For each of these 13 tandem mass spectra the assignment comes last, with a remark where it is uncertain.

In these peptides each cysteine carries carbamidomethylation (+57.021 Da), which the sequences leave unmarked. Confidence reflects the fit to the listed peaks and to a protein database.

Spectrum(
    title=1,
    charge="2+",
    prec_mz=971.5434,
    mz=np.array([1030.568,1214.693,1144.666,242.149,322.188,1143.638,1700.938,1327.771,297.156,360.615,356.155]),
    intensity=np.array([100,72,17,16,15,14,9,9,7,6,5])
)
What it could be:
- LQSGQTIALPAQGLIEFR [fairly high]
Calculated mass: 1941.0684 Da; Error: +2.0 ppm; Explained intensity: 90%; Backbone bonds with an ion: 6 of 17; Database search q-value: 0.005
Marked peaks: 242.149 b2, 297.156 int(PAQ), 322.188 y2, 1030.568 y9, 1143.638 y10, 1214.693 y11, 1327.771 y12, 1700.938 y16

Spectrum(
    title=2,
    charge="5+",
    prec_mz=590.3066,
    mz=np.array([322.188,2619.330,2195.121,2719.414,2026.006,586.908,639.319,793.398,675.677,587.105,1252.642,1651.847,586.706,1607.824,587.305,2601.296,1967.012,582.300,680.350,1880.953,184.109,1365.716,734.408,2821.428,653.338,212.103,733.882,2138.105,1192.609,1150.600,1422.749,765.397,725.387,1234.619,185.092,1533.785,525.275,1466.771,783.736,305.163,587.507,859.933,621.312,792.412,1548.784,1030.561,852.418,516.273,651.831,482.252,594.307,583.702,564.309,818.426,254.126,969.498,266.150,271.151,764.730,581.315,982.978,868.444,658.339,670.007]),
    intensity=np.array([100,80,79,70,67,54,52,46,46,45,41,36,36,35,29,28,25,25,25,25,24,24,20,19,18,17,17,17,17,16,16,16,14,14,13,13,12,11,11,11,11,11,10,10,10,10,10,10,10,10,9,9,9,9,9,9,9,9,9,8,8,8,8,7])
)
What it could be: none found

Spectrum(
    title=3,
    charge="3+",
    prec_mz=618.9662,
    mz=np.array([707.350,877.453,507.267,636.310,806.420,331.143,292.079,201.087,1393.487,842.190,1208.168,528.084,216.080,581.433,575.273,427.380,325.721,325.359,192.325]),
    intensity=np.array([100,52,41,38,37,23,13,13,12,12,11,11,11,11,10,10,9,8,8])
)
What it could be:
- AVCMLSNTTAVAEAW(kyn)AR [very low]
Marked peaks: 201.087 int(AE), 292.079 int(CM), 331.143 b3, 507.267 y4, 575.273 b5, 636.310 y5, 707.350 y6, 806.420 y7, 877.453 y8

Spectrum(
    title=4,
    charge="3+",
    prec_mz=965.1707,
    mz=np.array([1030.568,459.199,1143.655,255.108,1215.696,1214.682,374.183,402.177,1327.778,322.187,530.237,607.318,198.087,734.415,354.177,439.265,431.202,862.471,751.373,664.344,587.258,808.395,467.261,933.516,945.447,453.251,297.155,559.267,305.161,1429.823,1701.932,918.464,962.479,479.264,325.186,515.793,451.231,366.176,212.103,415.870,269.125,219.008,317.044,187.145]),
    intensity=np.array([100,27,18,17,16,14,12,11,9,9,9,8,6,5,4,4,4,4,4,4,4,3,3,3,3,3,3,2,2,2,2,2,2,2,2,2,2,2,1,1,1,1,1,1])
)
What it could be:
- (+26)-GGGGFGAGPGPGGLQSGQTIALPAQGLIEFR [fairly high]
Calculated mass: 2892.4882 Da; Error: +0.7 ppm; Explained intensity: 88%; Backbone bonds with an ion: 15 of 30; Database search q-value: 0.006
Marked peaks: 198.087 b3, 212.103 int(GPG), 255.108 b4, 269.125 int(GPGG), 297.155 int(PAQ), 305.161 y2-NH3, 322.187 y2, 325.186 int(PGGL), 354.177 int(PAQG), 366.176 int(PGPGG), 374.183 a5, 402.177 b5, 431.202 a6, 451.231 y3, 459.199 b6, 467.261 y8++, 479.264 int(PGPGGL), 515.793 y9++, 530.237 b7, 559.267 a8, 587.258 b8, 734.415 y6, 862.471 y7, 933.516 y8, 1030.568 y9, 1143.655 y10, 1214.682 y11, 1215.696 y11 M+1, 1327.778 y12

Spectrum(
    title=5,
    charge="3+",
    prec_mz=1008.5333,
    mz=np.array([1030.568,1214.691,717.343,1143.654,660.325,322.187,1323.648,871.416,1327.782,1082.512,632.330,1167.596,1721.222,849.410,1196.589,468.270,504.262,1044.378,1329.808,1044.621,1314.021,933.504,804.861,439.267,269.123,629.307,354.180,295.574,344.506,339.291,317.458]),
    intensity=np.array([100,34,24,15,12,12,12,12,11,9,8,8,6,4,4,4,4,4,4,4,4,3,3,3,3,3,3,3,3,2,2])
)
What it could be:
- RGGGGFGAGPGPGGLQSGQTIALPAQGLIEFR [fairly high]
Calculated mass: 3022.5737 Da; Error: +1.4 ppm; Explained intensity: 80%; Backbone bonds with an ion: 11 of 31; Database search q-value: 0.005
Marked peaks: 269.123 int(GPGG), 322.187 y2, 354.180 int(PAQG), 632.330 a8, 660.325 b8, 717.343 b9, 871.416 b11, 933.504 y8, 1030.568 y9, 1082.512 b14, 1143.654 y10, 1214.691 y11, 1323.648 b16, 1327.782 y12

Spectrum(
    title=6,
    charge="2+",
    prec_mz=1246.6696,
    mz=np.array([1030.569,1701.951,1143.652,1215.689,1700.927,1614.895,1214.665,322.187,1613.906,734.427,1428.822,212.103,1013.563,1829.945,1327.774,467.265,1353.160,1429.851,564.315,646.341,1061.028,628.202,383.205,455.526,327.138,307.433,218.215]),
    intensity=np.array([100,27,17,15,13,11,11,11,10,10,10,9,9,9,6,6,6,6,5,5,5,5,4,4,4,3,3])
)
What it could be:
- GAGPGPGGLQSGQTIALPAQGLIEFR [fairly high]
Calculated mass: 2491.3183 Da; Error: +2.5 ppm; Explained intensity: 61%; Backbone bonds with an ion: 9 of 25; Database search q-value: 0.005
Marked peaks: 212.103 int(GPG), 322.187 y2, 467.265 int(PAQGL), 564.315 y4, 734.427 y6, 1030.569 y9, 1143.652 y10, 1327.774 y12, 1428.822 y13, 1613.906 y15, 1700.927 y16

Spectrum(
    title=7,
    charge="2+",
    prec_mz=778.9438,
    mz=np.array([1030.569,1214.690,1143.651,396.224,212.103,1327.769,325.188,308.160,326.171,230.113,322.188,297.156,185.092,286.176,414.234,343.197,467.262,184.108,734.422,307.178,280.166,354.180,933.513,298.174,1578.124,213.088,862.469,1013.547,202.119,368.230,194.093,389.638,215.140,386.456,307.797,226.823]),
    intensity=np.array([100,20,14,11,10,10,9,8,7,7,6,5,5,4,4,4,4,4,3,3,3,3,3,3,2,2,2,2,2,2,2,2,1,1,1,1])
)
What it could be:
- QTIALPAQGLIEFR [high]
Calculated mass: 1555.8722 Da; Error: +0.5 ppm; Explained intensity: 87%; Backbone bonds with an ion: 8 of 13; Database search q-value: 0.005
Marked peaks: 202.119 a2, 212.103 b2-H2O, 213.088 b2-NH3, 215.140 int(TI), 230.113 b2, 286.176 int(TIA), 297.156 int(PAQ), 322.188 y2, 325.188 b3-H2O, 326.171 b3-NH3, 343.197 b3, 354.180 int(PAQG), 396.224 b4-H2O, 414.234 b4, 467.262 y8++, 734.422 y6, 862.469 y7, 933.513 y8, 1013.547 y9-NH3, 1030.569 y9, 1143.651 y10, 1214.690 y11, 1327.769 y12

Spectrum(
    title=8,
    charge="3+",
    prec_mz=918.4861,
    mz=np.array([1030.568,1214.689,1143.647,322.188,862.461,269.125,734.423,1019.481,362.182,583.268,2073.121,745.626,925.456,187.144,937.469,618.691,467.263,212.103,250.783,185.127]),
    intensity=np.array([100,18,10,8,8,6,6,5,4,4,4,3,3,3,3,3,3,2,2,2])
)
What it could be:
- GGFGAGPGPGGLQSGQTIALPAQGLIEFR [fairly high]
Calculated mass: 2752.4297 Da; Error: +2.5 ppm; Explained intensity: 86%; Backbone bonds with an ion: 8 of 28; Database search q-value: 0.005
Marked peaks: 185.127 int(IA), 212.103 int(GPG), 269.125 int(GPGG), 322.188 y2, 467.263 y8++, 583.268 b8-H2O, 734.423 y6, 862.461 y7, 925.456 b12, 1030.568 y9, 1143.647 y10, 1214.689 y11

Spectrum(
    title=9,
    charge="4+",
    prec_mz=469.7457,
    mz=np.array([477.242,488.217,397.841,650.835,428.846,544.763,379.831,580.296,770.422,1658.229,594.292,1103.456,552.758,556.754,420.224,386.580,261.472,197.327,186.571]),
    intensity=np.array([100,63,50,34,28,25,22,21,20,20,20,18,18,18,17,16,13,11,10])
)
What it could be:
- LDKSQIHDIVLVGGSTR, carrying a calcium ion in place of two protons (+37.947 Da) at an undetermined site [low]
Marked peaks: 420.224 y4, 477.242 y5, 488.217 b8++, 544.763 b9++, 594.292 b10++, 650.835 b11++

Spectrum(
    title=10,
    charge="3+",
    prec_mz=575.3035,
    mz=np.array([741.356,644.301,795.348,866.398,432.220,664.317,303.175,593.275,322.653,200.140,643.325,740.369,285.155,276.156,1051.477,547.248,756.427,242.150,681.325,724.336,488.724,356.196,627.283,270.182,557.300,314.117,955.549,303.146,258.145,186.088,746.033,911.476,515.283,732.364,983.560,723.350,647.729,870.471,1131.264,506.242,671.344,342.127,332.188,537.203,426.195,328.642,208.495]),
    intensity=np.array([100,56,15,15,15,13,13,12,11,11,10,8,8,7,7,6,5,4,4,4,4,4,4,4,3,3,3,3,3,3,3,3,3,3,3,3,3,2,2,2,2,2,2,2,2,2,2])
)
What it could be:
- AKIQDKEGIPPDQ(deam)QR [medium]
- AKIQDKEGIPPDQQ(deam)R [very low]
Marked peaks (first sequence): 200.140 b2, 242.150 int(IQ), 258.145 int(KE), 303.175 y2, 322.653 y5++, 432.220 y3, 547.248 y4, 627.283 y5-NH3, 644.301 y5, 723.350 y6-H2O, 724.336 y6-NH3, 741.356 y6, 870.471 b8, 983.560 b9

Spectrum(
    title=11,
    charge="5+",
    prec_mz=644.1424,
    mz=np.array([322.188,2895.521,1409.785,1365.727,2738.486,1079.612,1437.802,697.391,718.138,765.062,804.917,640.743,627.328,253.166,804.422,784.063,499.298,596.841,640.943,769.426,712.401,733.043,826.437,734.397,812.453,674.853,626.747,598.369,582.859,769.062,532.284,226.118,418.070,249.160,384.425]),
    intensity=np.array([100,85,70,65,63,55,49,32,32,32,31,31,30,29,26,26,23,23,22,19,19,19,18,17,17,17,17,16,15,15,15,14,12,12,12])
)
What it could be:
- IRQTVNRGPGLGSTQGQTIALPAQGLIEFR and a calcium ion in place of two protons (+37.947 Da), position not fixed by the fragments [low]
Marked peaks: 253.166 b2-NH3, 322.188 y2, 499.298 b4, 596.841 b11++, 598.369 b5, 640.743 p-NH3^5, 640.943 p-NH3^5 M+1, 674.853 y12-NH3++, 712.401 b6, 826.437 y15++, 1079.612 b10, 1365.727 y12, 1437.802 b14, 2895.521 b28

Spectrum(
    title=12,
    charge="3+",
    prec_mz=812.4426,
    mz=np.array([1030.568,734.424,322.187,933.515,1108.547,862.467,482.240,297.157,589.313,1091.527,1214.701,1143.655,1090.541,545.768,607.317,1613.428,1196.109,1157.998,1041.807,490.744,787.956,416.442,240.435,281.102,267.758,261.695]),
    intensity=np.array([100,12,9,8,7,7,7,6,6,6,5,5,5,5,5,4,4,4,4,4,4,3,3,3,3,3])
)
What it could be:
- AGPGPGGLQSGQTIALPAQGLIEFR [fairly high]
Calculated mass: 2434.2969 Da; Error: +3.7 ppm; Explained intensity: 78%; Backbone bonds with an ion: 9 of 24; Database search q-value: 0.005
Marked peaks: 297.157 int(PAQ), 322.187 y2, 589.313 b8-H2O, 607.317 b8, 734.424 y6, 862.467 y7, 933.515 y8, 1030.568 y9, 1090.541 b13-H2O, 1091.527 b13-NH3, 1108.547 b13, 1143.655 y10, 1214.701 y11

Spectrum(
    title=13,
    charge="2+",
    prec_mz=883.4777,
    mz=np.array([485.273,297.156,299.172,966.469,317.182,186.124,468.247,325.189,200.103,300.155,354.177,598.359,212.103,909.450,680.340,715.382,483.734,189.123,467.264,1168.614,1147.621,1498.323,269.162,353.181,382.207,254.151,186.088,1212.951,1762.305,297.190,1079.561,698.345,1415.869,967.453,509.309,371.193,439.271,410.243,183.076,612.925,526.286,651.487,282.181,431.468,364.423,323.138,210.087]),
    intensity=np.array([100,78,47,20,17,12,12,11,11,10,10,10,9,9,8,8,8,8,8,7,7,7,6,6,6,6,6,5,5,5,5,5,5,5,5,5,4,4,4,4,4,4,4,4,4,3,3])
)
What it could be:
- GPGLGSTQGQTIALPAQGL [fairly high]
Calculated mass: 1764.9370 Da; Error: +2.2 ppm; Explained intensity: 76%; Backbone bonds with an ion: 8 of 18; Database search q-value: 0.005
Marked peaks: 186.088 int(QG), 189.123 y2, 200.103 int(AQ), 212.103 b3, 282.181 int(ALP), 297.156 int(PAQ), 297.190 a4, 299.172 y3-H2O, 300.155 y3-NH3, 317.182 y3, 325.189 b4, 354.177 int(PAQG), 371.193 y4-NH3, 382.207 b5, 410.243 int(LPAQ), 468.247 y5-NH3, 485.273 y5, 598.359 y6, 680.340 b8-H2O, 698.345 b8, 966.469 b11-H2O, 967.453 b11-NH3, 1079.561 b12-H2O, 1168.614 b13

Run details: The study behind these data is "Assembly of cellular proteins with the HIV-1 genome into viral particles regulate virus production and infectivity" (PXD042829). Sample organism: Homo sapiens. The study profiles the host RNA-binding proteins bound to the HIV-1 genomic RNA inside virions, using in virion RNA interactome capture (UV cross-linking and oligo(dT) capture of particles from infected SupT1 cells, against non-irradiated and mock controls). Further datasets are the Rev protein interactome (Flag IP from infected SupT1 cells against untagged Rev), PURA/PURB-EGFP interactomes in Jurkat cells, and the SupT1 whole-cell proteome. ivRIC and PURA/B IP eluates by SP3, Rev IP by FASP, SupT1 lysates by urea digestion; TCEP/CAA, trypsin; nanoLC C18 (30 or 60 min gradient) on Q Exactive, DDA top10 HCD; MaxQuant LFQ/iBAQ. The proteins were cleaved with trypsin. Instrument | Q Exactive. Note that fragments of known charge are reported as if singly charged.